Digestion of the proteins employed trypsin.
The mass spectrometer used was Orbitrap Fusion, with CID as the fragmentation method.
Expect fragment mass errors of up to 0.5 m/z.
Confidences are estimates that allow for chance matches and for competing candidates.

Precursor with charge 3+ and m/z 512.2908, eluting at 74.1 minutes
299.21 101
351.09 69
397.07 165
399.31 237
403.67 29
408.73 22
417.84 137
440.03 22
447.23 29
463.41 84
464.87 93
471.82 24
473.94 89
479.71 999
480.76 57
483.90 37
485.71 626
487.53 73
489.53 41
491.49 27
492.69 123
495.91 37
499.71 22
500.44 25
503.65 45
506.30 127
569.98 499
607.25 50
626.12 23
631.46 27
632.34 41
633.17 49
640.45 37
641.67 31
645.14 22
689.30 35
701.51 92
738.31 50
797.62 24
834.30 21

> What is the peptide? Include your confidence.
1. (+229.16)-S(+79.97)PLMPAK(+229.16)PR: 98%

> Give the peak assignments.
y5: 797.62
y5^2: 399.31
y6^2: 464.87
y8^2: 569.98
b1: 397.07
b3: 607.25
b4: 738.31
b4-98: 640.45
precursor-98^3: 479.71
precursor-18^3: 506.30

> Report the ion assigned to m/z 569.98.
Ion: y8^2. m/z: 569.98. Corresponds to the last 8 residues (PLMPAKPR), charge 2+.

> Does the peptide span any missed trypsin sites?
There are none.